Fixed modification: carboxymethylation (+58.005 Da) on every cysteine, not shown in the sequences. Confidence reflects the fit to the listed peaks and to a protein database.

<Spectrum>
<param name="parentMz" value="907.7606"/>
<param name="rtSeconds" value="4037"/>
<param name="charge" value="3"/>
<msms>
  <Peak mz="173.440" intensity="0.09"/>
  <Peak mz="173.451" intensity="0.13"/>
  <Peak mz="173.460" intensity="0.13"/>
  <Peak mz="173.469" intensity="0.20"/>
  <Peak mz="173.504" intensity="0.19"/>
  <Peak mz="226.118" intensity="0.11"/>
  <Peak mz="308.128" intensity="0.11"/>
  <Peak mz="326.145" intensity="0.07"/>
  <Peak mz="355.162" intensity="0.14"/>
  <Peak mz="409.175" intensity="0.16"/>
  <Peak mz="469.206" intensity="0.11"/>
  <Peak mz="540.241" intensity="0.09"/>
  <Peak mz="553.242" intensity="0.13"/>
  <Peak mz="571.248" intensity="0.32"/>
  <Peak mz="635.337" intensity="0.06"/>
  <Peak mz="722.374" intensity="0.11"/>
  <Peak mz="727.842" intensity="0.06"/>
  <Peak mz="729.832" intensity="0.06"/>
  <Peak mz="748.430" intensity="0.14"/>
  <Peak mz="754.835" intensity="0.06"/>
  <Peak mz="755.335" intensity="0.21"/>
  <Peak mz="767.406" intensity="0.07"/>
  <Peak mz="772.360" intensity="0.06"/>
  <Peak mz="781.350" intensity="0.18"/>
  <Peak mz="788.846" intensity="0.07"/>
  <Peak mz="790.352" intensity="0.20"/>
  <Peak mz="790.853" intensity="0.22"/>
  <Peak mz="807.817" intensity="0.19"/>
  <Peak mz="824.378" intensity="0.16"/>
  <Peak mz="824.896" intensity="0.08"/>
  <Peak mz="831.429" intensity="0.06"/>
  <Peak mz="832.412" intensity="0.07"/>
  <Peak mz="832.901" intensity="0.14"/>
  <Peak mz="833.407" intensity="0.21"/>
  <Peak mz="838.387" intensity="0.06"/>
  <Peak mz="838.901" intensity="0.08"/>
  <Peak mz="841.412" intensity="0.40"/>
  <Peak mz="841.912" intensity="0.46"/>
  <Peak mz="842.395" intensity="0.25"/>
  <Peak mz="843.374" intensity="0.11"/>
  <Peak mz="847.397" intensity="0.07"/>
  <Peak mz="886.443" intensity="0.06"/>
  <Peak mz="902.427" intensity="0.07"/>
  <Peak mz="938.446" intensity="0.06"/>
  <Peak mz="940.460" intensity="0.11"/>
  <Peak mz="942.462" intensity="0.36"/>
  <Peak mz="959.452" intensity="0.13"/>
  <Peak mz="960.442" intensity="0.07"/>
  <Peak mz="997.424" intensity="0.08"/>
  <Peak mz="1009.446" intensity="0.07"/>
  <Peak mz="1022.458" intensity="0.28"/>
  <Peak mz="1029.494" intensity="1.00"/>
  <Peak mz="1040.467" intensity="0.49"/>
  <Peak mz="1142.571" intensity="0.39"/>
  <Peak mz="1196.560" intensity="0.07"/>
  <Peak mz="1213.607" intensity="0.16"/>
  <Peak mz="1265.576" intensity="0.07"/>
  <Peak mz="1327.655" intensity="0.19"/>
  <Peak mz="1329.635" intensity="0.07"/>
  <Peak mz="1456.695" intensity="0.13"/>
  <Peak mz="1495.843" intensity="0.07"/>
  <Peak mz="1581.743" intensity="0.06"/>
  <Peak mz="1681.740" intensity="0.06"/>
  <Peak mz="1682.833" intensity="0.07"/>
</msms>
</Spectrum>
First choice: TSHSGTPSSPTPQENAISGYSLLTCK
Probability correct: 99%
Modifications: only the fixed ones; Chemical formula: C114H181N31O44S; Calculated mass: 2720.2599 Da; Mass error: +0.0 ppm; Bond coverage: 15 of 25; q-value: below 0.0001; Observed mass: 2720.260 Da
Marked peaks: 308.128 y2+, 409.175 y3+, 635.337 y5+, 722.374 y6+, 942.462 y8+, 1029.494 y9+, 1142.571 y10+, 1213.607 y11+, 1327.655 y12+, 1456.695 y13+, 841.412 y15++, 940.460 y17++, 326.145 b3+, 571.248 b6+, 755.335 b8+, 1040.467 b11+, 1265.576 b13+, 754.835 b15++, 790.352 b16++, 832.412 y15-H2O++, 832.901 y15-NH3++, 553.242 b6-H2O+, 1022.458 b11-H2O+, 781.350 b16-H2O++, 838.387 b17-NH3++, 226.118 PQ internal, 355.162 PQE internal, 469.206 PQEN internal, 540.241 PQENA internal, 790.853 b16++ isotope, 833.407 y15-NH3++ isotope, 841.912 y15++ isotope

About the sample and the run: Sample organism: Sus scrofa. Experimental condition: material: vocal fold; treatment: native (not decellularized). Enzyme: trypsin. The instrument used was Orbitrap Fusion.